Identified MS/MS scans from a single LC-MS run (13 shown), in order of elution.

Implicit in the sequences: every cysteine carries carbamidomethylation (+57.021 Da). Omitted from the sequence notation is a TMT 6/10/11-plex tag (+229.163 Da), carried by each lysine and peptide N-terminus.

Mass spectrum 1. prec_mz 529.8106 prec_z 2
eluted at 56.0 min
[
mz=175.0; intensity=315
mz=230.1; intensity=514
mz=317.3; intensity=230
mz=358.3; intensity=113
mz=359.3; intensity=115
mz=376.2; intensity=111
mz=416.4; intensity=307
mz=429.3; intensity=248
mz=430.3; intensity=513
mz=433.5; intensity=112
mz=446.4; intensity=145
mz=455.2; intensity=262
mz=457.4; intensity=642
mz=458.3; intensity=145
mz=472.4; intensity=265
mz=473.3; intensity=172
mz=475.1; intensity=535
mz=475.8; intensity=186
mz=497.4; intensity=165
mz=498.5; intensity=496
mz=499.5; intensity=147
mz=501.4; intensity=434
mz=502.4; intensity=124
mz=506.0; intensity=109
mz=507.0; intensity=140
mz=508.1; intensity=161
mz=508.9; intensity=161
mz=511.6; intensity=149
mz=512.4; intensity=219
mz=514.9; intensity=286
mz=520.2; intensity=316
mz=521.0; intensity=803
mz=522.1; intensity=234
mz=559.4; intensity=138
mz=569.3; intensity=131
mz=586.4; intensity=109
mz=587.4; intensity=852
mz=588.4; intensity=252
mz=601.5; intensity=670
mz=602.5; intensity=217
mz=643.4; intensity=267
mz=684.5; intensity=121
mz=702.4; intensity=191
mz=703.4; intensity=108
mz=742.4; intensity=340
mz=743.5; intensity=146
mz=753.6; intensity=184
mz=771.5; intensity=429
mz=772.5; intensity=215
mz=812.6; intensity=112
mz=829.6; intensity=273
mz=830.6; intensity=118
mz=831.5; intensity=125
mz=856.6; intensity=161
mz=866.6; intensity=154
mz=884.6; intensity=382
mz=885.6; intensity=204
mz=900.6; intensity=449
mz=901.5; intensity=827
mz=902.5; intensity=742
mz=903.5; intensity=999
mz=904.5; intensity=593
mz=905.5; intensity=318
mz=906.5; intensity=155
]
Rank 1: SVGNPSIR [secure, 99%]
Modified residues: only the fixed ones
Matched intensity: 33%
Residues whose order the peaks leave open: none
Fragment assignments: y1 (175.0) | y4 (472.4) | y5 (586.4) | y6 (643.4) | y7 (742.4) | b1 (317.3) | b2 (416.4) | b4 (587.4) | b5 (684.5) | b6 (771.5) | b7 (884.6) | y3-NH3 (358.3) | b7-H2O (866.6) | a4 (559.4) | a7 (856.6) | b3-H2O or y4-NH3 (455.2) | b4-H2O or y5-NH3 (569.3) | parent-H2O²⁺ (521.0) | b4+i (588.4) | y7+i (743.5) | b6+i (772.5) | b7+i (885.6)

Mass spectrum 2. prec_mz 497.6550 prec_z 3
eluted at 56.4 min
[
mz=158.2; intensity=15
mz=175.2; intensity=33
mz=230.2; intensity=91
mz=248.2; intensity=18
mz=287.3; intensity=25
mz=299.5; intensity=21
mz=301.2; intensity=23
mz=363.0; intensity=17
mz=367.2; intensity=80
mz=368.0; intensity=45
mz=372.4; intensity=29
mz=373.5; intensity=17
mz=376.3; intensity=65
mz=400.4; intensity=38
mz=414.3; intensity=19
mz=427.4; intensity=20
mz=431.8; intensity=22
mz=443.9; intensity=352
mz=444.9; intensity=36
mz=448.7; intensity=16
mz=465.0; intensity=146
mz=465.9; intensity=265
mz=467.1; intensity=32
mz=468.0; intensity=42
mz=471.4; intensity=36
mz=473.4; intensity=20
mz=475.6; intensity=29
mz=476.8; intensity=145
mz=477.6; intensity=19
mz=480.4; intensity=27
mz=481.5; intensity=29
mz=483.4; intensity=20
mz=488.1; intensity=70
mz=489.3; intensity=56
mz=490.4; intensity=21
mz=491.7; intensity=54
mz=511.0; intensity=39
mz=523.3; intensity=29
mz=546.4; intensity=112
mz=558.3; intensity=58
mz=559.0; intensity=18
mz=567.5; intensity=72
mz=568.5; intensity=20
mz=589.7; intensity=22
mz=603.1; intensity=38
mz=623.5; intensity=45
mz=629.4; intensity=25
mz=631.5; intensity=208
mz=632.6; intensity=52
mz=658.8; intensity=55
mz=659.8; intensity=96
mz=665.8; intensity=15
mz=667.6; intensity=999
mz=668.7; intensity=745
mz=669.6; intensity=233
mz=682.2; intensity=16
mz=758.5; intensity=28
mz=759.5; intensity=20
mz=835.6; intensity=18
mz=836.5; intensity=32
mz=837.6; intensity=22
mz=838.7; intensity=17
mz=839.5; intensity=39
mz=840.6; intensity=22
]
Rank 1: GIASAEKK [probable, 90%]
Modified residues: only the fixed ones
Matched intensity: 10%
Residues whose order the peaks leave open: S4-A5
Fragment assignments: y1 (376.3) | y2²⁺ (367.2) | y5²⁺ (511.0) | y6²⁺ (546.4) | y7²⁺ (603.1) | b1 (287.3) | b2 (400.4) | b3 (471.4) | b5 (629.4) | b6 (758.5) | a2 (372.4)

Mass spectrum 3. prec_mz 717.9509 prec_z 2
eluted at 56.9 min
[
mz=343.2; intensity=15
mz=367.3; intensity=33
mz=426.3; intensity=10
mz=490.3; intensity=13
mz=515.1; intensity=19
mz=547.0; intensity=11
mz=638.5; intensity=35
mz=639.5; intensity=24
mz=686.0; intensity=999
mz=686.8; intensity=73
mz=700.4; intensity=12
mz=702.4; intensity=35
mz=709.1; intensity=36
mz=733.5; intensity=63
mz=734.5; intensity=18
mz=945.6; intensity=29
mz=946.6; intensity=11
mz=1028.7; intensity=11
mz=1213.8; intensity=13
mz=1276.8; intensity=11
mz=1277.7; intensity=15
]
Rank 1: M[Oxidation]LRSNVLK [probable, 90%]
Modified residues: oxidation on M1
Matched intensity: 16%
Residues whose order the peaks leave open: M1-L2, R3-S4, N5-V6, L7-K8
Fragment assignments: y4 (702.4) | y6 (945.6) | b2 (490.3) | b4 (733.5) | b4²⁺ (367.3) | b6 (946.6) | parent-H2O²⁺ (709.1) | b4+i (734.5)

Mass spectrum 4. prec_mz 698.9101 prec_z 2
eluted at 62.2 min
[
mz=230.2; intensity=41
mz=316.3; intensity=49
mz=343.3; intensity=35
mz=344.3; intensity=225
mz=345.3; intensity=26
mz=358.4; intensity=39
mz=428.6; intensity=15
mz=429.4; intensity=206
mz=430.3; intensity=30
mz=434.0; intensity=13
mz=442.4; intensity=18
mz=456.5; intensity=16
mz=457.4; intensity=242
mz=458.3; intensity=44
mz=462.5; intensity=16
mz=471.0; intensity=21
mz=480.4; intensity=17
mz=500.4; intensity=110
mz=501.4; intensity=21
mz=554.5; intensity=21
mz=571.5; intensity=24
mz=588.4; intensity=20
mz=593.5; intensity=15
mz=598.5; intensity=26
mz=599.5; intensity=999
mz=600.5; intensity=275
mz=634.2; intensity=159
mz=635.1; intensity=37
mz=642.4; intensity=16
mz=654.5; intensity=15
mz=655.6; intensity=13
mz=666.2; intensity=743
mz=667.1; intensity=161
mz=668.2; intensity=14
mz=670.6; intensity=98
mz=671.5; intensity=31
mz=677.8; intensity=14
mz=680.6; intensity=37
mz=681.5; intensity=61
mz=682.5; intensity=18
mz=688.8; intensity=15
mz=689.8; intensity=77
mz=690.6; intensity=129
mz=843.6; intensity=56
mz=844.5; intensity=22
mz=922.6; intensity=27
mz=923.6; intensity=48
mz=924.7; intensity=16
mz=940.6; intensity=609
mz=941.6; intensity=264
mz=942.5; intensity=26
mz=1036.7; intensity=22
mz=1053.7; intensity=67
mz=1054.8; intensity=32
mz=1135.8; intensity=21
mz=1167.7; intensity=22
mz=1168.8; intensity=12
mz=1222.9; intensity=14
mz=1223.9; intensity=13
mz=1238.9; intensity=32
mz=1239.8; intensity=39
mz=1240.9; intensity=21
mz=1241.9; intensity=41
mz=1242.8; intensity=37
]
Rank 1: NLPPSAGGLVSR [secure, 99%]
Modified residues: only the fixed ones
Matched intensity: 36%
Residues whose order the peaks leave open: P4-A6, L9-V10, S11-R12
Fragment assignments: y6 (588.4) | y9 (843.6) | y10 (940.6) | y10²⁺ (471.0) | y11 (1053.7) | b1 (344.3) | b2 (457.4) | b3 (554.5) | b8 (923.6) | b10 (1135.8) | y3-H2O (343.3) | y6-NH3 (571.5) | y10-H2O (922.6) | a1 (316.3) | a2 (429.4) | b2+i (458.3) | y9+i (844.5) | b8+i (924.7) | y10+i (941.6) | y11+i (1054.8)

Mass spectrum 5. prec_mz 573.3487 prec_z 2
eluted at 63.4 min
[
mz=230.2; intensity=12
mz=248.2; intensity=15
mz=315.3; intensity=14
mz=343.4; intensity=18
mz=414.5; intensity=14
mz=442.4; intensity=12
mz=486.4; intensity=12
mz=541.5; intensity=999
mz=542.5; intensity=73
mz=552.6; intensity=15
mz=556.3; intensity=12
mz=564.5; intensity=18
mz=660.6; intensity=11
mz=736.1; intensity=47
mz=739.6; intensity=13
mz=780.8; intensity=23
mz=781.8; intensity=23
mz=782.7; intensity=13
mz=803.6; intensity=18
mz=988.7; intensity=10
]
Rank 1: IVM[Oxidation]APLTR [probable, 90%]
Modified residues: oxidation on M3
Matched intensity: 3%
Residues whose order the peaks leave open: M3-R8
Fragment assignments: b1 (343.4) | b2 (442.4) | a1 (315.3)

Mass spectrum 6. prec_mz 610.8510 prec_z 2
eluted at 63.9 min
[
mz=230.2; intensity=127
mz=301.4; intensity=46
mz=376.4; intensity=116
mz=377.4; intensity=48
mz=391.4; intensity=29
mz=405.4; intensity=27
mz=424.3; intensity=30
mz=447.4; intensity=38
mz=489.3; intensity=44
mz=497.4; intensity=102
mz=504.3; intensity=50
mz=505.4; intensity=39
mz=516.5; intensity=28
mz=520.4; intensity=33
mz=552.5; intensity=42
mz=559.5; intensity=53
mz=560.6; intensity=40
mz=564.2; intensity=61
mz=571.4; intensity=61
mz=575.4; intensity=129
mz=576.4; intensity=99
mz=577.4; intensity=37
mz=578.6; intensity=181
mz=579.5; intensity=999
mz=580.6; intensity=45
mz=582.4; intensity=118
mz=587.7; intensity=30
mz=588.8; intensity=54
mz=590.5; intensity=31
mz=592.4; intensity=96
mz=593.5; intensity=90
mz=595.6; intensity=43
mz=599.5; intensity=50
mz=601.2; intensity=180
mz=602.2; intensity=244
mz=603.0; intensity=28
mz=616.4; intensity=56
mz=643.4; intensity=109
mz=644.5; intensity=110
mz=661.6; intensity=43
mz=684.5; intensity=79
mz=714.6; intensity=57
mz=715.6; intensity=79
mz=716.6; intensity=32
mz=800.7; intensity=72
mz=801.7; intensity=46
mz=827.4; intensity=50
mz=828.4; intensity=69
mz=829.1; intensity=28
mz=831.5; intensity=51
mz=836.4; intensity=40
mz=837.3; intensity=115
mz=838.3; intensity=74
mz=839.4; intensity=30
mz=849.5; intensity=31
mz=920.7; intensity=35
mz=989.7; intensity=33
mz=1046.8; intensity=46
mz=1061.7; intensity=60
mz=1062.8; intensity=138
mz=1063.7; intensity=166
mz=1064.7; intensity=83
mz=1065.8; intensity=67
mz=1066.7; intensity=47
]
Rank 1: AAQAIFSQR [probable, 90%]
Modified residues: only the fixed ones
Matched intensity: 9%
Residues whose order the peaks leave open: Q3-A4, F6-R9
Fragment assignments: y7 (849.5) | b1 (301.4) | b4 (571.4) | b5 (684.5) | parent-H2O²⁺ (602.2)

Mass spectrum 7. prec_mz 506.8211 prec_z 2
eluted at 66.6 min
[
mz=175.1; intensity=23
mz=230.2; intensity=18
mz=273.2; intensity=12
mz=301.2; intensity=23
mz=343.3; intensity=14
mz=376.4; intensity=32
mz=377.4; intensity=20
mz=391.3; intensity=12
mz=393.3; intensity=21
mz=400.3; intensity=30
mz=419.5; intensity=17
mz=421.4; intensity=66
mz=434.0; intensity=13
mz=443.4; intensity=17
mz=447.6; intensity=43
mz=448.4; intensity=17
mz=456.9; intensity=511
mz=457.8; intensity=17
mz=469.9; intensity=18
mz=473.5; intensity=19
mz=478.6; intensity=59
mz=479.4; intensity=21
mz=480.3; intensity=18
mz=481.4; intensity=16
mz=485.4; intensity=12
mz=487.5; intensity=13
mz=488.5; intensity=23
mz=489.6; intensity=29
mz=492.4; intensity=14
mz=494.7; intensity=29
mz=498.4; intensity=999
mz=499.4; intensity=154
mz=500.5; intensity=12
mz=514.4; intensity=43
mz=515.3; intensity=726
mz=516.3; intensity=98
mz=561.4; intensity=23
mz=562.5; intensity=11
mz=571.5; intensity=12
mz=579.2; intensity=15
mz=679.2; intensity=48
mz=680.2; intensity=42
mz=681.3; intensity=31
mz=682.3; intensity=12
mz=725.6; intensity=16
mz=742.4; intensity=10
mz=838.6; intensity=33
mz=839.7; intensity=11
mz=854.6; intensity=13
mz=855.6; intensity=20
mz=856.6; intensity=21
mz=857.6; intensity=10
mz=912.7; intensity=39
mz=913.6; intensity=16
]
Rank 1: AVDPLLR [probable, 95%]
Modified residues: only the fixed ones
Matched intensity: 58%
Residues whose order the peaks leave open: P4-L6
Fragment assignments: y1 (175.1) | y4 (498.4) | b1 (301.2) | b2 (400.3) | b3 (515.3) | b6 (838.6) | y4+i (499.4) | b3+i (516.3) | b6+i (839.7)

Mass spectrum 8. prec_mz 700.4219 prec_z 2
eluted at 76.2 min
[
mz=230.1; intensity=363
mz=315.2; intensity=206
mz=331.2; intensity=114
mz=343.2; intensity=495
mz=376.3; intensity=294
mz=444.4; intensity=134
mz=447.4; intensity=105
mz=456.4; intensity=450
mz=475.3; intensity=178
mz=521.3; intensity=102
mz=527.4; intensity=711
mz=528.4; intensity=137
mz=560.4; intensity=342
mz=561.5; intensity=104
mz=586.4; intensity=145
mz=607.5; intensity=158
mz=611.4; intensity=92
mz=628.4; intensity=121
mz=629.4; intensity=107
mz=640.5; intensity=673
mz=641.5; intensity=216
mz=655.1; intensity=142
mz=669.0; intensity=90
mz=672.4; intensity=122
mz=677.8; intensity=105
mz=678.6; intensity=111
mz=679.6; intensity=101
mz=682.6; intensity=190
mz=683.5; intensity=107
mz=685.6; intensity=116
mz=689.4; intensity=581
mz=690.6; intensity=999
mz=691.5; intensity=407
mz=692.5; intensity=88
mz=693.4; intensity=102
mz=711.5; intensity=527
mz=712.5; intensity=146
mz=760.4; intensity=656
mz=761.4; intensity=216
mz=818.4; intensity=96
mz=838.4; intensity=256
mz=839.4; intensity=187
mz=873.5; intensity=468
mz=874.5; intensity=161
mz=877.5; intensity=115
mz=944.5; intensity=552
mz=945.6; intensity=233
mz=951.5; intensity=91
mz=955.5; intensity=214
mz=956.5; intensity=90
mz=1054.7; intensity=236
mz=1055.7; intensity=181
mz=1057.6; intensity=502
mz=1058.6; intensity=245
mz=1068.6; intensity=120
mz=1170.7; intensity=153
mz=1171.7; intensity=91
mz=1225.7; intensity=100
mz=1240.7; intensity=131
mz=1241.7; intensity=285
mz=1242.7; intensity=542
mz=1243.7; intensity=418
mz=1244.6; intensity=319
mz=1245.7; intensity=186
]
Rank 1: LLAIAPSGCLR [probable, 90%]
Modified residues: only the fixed ones
Matched intensity: 47%
Residues whose order the peaks leave open: P6-L10
Fragment assignments: y6 (689.4) | y7 (760.4) | y8 (873.5) | y9 (944.5) | y10 (1057.6) | b1 (343.2) | b2 (456.4) | b3 (527.4) | b4 (640.5) | b5 (711.5) | b10 (1225.7) | b5-H2O (693.4) | b7-H2O (877.5) | a1 (315.2) | b3+i (528.4) | b4+i (641.5) | b5+i (712.5) | y7+i (761.4) | y8+i (874.5) | y9+i (945.6) | y10+i (1058.6)

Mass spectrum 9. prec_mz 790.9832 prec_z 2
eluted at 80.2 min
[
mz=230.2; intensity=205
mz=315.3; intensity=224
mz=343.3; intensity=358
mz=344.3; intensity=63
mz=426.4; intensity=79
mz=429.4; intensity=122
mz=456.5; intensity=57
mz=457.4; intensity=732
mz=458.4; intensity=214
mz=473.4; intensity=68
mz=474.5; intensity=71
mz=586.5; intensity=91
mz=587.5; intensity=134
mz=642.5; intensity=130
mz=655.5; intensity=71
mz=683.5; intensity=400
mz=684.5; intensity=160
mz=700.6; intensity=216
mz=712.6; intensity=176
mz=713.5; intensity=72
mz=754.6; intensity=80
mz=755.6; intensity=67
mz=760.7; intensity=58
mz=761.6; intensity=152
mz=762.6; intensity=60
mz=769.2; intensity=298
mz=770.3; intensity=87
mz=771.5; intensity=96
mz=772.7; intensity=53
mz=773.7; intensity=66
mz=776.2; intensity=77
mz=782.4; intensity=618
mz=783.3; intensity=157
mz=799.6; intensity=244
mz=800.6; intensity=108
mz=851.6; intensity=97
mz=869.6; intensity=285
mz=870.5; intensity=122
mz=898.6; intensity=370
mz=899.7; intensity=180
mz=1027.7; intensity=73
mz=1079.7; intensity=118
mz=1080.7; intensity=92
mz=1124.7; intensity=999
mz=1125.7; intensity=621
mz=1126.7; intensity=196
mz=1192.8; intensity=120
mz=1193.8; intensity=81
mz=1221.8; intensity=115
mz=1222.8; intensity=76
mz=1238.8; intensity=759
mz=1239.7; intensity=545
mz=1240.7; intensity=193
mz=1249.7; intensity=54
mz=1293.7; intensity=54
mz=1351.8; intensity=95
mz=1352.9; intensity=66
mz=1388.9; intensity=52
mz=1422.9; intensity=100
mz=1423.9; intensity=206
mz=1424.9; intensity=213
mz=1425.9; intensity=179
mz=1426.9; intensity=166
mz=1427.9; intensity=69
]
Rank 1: INPEVSPLLTIR [secure, 99%]
Modified residues: only the fixed ones
Matched intensity: 69%
Residues whose order the peaks leave open: P7-L8, I11-R12
Fragment assignments: y6 (712.6) | y7 (799.6) | y8 (898.6) | y9 (1027.7) | y10 (1124.7) | y11 (1238.8) | b1 (343.3) | b2 (457.4) | b4 (683.5) | b6 (869.6) | b8 (1079.7) | b9 (1192.8) | b10 (1293.7) | y11-NH3 (1221.8) | b6-H2O (851.6) | b11-H2O (1388.9) | a1 (315.3) | a2 (429.4) | a4 (655.5) | a5 (754.6) | parent-H2O²⁺ (782.4) | b2+i (458.4) | b4+i (684.5) | y6+i (713.5) | y7+i (800.6) | b6+i (870.5) | y8+i (899.7) | b8+i (1080.7) | y10+i (1125.7) | b9+i (1193.8) | y11-NH3+i (1222.8) | y11+i (1239.7)

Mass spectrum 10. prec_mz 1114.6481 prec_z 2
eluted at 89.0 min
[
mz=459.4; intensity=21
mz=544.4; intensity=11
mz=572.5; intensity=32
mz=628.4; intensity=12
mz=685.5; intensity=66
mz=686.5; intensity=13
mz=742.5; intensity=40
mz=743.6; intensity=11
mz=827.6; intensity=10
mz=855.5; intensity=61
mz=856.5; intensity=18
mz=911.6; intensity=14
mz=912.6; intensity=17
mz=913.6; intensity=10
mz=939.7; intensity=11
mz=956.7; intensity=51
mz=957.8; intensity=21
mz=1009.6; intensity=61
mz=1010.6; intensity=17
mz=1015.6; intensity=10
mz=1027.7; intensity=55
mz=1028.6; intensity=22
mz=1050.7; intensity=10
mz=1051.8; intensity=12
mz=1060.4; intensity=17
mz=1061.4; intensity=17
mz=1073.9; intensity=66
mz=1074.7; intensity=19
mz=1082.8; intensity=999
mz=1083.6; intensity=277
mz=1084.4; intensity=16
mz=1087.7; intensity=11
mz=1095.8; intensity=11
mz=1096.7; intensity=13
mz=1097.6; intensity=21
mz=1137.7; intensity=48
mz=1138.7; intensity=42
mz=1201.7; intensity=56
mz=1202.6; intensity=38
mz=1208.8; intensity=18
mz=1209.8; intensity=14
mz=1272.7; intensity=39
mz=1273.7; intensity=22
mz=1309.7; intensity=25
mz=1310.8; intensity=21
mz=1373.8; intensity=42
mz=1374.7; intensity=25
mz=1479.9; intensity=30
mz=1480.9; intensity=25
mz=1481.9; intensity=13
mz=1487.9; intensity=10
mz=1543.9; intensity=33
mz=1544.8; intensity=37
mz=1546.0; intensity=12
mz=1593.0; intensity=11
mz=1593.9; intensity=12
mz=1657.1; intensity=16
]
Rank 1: TQLLGLTAPEM[Oxidation]TVLIGGLR [probable, 90%]
Modified residues: oxidation on M11
Matched intensity: 29%
Residues whose order the peaks leave open: T1-Q2, P9-V13, L14-R19
Fragment assignments: y6 (628.4) | y11 (1201.7) | y12 (1272.7) | y13 (1373.8) | y15 (1543.9) | b2 (459.4) | b3 (572.5) | b4 (685.5) | b5 (742.5) | b6 (855.5) | b7 (956.7) | b8 (1027.7) | b8-H2O (1009.6) | b4+i (686.5) | b5+i (743.6) | b6+i (856.5) | b7+i (957.8) | b8+i (1028.6) | y11+i (1202.6) | y12+i (1273.7) | y13+i (1374.7) | y15+i (1544.8)

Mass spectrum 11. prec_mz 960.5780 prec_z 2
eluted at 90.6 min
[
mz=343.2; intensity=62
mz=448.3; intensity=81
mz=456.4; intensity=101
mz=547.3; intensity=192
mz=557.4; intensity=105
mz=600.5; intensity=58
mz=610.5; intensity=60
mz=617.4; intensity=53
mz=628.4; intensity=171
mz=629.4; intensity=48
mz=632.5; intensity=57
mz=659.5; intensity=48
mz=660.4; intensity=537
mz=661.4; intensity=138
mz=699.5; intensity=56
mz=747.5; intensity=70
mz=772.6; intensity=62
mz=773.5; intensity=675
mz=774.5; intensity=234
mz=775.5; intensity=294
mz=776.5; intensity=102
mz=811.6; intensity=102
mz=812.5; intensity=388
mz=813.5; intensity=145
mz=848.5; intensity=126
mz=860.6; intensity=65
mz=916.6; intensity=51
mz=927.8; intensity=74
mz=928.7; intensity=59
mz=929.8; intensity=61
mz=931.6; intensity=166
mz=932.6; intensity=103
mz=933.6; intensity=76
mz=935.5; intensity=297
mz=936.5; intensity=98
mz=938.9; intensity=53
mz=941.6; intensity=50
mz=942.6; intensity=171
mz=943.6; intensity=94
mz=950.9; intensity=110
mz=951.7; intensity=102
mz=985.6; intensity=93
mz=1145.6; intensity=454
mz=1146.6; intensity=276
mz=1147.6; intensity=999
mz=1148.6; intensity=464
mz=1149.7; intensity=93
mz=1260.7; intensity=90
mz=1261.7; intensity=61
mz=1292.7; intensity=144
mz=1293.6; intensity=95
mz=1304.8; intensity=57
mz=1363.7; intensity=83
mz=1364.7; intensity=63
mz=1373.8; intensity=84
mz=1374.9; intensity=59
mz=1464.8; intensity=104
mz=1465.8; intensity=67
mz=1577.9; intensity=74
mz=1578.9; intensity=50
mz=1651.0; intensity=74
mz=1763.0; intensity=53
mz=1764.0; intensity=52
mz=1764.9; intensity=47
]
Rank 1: AFVLIPDGFVAQGK [probable, 90%]
Modified residues: only the fixed ones
Matched intensity: 45%
Residues whose order the peaks leave open: A1-F2, P6-D7, G8-K14
Fragment assignments: y7 (935.5) | y9 (1147.6) | y10 (1260.7) | y11 (1373.8) | b2 (448.3) | b3 (547.3) | b4 (660.4) | b5 (773.5) | b7 (985.6) | y6-H2O (860.6) | b4+i (661.4) | b5+i (774.5) | y7+i (936.5) | y9+i (1148.6) | y10+i (1261.7) | y11+i (1374.9)

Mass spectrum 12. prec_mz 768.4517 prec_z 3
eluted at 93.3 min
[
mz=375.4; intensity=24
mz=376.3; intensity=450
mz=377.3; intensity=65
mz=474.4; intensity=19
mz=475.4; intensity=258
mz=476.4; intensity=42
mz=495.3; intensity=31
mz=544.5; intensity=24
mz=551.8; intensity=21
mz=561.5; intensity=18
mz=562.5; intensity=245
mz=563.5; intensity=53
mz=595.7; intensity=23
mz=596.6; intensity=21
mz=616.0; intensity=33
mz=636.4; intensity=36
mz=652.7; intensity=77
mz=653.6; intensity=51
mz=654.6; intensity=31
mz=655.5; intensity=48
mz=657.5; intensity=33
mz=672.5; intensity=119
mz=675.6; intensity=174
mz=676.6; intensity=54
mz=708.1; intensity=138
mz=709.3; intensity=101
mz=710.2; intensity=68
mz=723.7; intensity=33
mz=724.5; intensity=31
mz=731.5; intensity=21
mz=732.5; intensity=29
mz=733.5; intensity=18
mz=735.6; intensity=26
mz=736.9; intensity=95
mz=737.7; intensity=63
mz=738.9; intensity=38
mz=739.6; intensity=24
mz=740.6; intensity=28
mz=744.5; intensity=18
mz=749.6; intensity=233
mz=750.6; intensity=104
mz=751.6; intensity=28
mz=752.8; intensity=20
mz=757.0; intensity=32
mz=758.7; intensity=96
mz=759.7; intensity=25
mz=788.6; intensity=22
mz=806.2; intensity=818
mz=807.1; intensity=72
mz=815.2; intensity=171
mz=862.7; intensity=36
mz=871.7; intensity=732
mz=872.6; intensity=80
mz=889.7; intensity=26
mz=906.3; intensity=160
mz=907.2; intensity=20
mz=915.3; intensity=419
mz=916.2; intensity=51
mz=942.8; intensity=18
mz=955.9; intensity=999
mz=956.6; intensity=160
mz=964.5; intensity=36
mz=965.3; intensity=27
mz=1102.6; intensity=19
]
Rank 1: DYQPANAIQLATLLSVK [secure, 99%]
Modified residues: only the fixed ones
Matched intensity: 76%
Residues whose order the peaks leave open: D1-Q3, P4-I8
Fragment assignments: y1 (376.3) | y2 (475.4) | y3 (562.5) | y4 (675.6) | y5 (788.6) | y6 (889.7) | b3 (636.4) | b8 (1102.6) | b9²⁺ (616.0) | b10²⁺ (672.5) | b11²⁺ (708.1) | b12²⁺ (758.7) | b13²⁺ (815.2) | b14²⁺ (871.7) | b15²⁺ (915.3) | y4-H2O (657.5) | b12-H2O²⁺ (749.6) | b13-H2O²⁺ (806.2) | b15-H2O²⁺ (906.3) | b16-H2O²⁺ (955.9) | y1+i (377.3) | y2+i (476.4) | y3+i (563.5) | y4+i (676.6)

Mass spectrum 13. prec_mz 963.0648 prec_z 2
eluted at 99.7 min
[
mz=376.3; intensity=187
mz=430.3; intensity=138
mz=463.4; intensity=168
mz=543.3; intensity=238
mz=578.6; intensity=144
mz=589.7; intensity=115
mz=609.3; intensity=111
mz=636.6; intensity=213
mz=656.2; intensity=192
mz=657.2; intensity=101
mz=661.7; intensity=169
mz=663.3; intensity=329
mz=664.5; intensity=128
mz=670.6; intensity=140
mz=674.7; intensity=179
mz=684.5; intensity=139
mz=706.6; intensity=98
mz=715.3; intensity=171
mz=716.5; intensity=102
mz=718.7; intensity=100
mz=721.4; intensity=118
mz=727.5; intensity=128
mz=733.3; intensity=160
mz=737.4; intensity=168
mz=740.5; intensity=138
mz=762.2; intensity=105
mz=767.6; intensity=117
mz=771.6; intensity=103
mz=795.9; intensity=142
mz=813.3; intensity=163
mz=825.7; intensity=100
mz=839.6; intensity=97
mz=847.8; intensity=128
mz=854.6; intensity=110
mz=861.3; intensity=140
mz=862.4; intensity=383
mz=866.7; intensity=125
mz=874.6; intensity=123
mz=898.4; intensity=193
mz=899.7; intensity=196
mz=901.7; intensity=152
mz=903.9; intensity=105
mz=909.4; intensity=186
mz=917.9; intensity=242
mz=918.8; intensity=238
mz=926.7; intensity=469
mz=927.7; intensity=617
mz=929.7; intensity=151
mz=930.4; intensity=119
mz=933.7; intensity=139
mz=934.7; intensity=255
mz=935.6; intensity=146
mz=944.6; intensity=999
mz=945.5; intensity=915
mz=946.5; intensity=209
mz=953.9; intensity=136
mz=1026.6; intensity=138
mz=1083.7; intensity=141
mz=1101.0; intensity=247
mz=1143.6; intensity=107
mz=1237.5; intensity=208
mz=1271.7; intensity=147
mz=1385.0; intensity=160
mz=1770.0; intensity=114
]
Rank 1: EALILLEFMPYK [probable, 90%]
Modified residues: only the fixed ones
Matched intensity: 12%
Residues whose order the peaks leave open: E1-A2, L5-F8, P10-Y11
Fragment assignments: y1 (376.3) | y3 (636.6) | y4 (767.6) | b2 (430.3) | b3 (543.3) | b4 (656.2) | b9-H2O (1271.7) | parent-H2O²⁺ (953.9) | b4+i (657.2)

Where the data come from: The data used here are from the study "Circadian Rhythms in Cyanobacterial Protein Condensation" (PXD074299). The material is from Synechococcus elongatus PCC 7942 = FACHB-805. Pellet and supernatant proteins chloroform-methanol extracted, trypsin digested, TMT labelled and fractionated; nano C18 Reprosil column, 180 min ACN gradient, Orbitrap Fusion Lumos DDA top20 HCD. Experimental condition: strain: PCC 7942; time: dusk; extract: insoluble pellet fraction. Peptides were generated by digestion with trypsin. Spectra were acquired by CID fragmentation; the instrument was Orbitrap Fusion Lumos. Expect fragment mass errors of up to 0.5 m/z.